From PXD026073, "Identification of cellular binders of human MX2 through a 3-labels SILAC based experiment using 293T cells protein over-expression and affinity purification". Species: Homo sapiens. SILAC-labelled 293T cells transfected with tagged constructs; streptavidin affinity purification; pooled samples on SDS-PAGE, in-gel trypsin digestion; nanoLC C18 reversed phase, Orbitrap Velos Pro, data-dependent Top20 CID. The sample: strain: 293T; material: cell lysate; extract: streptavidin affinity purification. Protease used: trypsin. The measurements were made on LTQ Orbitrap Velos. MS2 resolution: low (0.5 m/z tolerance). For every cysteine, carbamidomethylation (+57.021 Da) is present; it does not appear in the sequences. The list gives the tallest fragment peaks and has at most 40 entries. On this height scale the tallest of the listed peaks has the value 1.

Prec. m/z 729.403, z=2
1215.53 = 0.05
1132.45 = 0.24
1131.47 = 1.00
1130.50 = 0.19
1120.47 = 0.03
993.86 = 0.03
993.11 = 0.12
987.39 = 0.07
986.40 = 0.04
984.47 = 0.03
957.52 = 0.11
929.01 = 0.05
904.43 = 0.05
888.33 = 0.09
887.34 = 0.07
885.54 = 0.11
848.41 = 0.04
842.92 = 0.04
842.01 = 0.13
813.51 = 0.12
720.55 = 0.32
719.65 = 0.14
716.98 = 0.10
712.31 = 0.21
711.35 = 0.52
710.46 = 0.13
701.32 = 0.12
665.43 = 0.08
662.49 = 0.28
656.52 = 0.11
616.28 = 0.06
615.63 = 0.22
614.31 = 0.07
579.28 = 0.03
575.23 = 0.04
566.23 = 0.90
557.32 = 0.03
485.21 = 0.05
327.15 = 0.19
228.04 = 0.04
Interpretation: NLVPGESVYGEK(+4.03)R(+6.02)
Probability: 60%
Measured neutral mass: 1456.791 Da
Peak labels: 228.04 b2, 327.15 b3, 557.32 y10-H2O^2, 566.23 y10^2, 615.63 y11^2, 662.49 y5, 720.55 p-H2O^2, 848.41 y7, 1131.47 y10, 1132.45 y10 isotope